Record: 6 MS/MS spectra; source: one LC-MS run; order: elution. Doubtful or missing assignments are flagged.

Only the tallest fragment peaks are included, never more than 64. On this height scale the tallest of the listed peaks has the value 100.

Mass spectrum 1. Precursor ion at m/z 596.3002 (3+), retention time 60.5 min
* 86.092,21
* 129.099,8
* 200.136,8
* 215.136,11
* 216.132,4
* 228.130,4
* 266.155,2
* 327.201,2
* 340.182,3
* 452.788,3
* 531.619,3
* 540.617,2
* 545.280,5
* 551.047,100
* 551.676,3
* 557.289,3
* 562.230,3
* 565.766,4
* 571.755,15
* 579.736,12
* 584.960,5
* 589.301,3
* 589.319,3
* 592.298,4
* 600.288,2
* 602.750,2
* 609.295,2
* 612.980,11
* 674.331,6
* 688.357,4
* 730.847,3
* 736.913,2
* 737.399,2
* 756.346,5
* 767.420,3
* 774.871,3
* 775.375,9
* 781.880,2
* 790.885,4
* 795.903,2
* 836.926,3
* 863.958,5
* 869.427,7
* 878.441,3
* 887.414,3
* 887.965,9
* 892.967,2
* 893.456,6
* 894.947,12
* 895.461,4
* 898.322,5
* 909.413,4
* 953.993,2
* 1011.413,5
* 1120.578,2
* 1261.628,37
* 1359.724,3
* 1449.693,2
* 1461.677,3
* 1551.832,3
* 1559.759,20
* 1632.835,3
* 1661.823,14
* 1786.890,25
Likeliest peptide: unidentified
Measured neutral mass: 1785.879 Da

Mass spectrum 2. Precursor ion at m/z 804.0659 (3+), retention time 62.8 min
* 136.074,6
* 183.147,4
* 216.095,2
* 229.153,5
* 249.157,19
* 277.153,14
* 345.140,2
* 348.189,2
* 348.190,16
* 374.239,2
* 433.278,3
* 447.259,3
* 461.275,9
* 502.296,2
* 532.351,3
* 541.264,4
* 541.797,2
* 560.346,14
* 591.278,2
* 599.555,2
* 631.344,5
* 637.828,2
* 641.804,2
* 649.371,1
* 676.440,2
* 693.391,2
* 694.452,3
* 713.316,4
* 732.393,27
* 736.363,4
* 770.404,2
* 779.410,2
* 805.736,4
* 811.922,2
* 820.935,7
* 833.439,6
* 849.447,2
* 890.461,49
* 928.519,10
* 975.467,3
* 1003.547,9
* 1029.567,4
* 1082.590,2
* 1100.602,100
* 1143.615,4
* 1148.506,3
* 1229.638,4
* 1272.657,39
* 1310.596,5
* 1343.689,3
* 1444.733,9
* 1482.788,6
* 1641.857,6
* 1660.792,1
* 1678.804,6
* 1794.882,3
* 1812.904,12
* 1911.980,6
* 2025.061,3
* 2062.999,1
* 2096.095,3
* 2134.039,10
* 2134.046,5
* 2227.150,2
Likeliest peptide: YLALVGDPVTNEPIGTTEQNLK plus a potassium ion in place of a proton (+37.956 Da), site not determined
ID confidence: 0.90
Runners-up: -
Measured neutral mass: 2409.176 Da
Annotated peaks:
1100.60  y10
890.46  y8
732.39  b7
249.16  a2
348.19  b3
560.35  b5
277.15  b2
928.52  b9
461.28  b4
1003.55  y9
136.07  imm Y
833.44  y7
1678.80  b16
631.34  y5
1310.60  b12
2134.05  y20
1029.57  b10
1143.62  b11
532.35  a5
975.47  y18²⁺
433.28  a4
502.30  y4
374.24  y3
541.80  y10-H2O²⁺
1082.59  y10-H2O
2063.00  y19
1660.79  b16-H2O

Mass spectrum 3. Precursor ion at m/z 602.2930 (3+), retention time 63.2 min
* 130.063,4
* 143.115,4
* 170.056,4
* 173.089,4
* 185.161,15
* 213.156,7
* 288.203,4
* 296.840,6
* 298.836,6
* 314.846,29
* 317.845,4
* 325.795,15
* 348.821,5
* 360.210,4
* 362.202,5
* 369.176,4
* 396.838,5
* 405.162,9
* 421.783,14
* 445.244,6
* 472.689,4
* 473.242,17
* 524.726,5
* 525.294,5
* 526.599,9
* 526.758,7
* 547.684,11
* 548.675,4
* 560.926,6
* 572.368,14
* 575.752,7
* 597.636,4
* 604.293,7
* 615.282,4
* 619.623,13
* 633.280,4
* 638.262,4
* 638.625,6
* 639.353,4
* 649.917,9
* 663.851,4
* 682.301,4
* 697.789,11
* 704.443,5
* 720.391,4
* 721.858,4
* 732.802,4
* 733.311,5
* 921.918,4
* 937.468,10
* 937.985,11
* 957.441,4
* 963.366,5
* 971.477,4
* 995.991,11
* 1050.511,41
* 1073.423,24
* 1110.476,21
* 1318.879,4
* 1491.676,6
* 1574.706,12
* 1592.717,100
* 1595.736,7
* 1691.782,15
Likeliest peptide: unidentified
Measured neutral mass: 1803.857 Da

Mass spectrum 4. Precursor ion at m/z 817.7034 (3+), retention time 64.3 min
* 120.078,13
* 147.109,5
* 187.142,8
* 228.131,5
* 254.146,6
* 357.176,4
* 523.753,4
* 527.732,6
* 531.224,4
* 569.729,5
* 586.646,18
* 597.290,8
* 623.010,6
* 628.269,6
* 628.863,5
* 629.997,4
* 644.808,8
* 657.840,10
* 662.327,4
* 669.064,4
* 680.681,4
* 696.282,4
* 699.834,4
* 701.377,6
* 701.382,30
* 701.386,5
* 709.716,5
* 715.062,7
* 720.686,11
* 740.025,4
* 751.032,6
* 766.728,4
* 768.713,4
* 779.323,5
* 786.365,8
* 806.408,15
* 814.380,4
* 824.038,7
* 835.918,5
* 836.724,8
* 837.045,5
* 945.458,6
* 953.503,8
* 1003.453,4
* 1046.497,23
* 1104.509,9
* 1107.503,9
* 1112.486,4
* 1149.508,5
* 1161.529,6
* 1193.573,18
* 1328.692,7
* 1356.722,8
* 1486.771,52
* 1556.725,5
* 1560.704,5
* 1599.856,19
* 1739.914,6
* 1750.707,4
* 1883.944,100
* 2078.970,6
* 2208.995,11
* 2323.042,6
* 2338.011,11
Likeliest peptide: unidentified
Measured neutral mass: 2450.088 Da

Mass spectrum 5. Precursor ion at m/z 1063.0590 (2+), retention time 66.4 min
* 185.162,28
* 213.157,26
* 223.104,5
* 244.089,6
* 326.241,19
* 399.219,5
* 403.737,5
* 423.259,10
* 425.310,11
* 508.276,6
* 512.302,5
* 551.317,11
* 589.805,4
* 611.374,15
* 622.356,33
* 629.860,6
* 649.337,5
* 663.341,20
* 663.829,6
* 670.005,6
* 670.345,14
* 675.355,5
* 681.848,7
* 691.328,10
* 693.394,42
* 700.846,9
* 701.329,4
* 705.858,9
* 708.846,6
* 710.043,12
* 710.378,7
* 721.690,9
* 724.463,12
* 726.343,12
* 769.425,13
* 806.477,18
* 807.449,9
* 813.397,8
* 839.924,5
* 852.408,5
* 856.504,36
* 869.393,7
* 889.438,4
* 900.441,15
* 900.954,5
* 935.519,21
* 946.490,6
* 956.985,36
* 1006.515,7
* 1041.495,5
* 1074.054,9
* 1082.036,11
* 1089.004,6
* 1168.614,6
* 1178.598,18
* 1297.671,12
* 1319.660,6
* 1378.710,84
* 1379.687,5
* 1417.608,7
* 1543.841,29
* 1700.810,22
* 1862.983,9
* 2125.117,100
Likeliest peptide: no peptide assigned
Measured neutral mass: 2124.103 Da

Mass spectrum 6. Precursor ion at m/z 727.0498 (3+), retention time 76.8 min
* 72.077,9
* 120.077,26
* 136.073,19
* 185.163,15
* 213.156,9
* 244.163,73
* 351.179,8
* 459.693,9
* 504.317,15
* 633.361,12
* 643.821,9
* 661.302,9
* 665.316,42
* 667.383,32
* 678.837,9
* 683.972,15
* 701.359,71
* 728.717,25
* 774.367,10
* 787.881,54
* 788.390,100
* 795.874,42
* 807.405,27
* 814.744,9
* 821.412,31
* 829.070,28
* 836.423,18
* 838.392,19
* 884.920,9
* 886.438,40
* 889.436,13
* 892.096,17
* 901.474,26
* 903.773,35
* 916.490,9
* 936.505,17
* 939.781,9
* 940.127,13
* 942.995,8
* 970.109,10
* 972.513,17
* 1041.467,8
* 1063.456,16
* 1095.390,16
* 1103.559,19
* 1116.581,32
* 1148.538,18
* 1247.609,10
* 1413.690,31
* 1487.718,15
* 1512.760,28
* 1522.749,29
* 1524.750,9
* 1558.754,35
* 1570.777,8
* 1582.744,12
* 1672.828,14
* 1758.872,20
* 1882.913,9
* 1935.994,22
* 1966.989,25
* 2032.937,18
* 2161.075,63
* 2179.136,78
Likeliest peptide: unidentified
Measured neutral mass: 2178.128 Da

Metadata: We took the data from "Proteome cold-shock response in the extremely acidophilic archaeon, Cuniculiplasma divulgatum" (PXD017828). Sampled organism(s): Cuniculiplasma divulgatum. The study asks how the acidophilic archaeon Cuniculiplasma divulgatum responds to a short cold shock. Triplicate exponential cultures grown at 37 °C were split; one half was placed at 0 °C for 3 h while the other half stayed at 37 °C, and intracellular proteomes were compared by label-free quantification. Cells bead-beaten in ammonium bicarbonate with protease inhibitors; RapiGest denaturation, DTT/iodoacetamide, overnight trypsin digestion; glycophosphorylase B standard spiked; nanoACQUITY UPLC with SYNAPT G2-Si label-free quantification. Sample conditions: strain: S5 (JCM 30642T); material: cells; medium: modified DSMZ medium 88. Enzyme used for proteolysis: trypsin.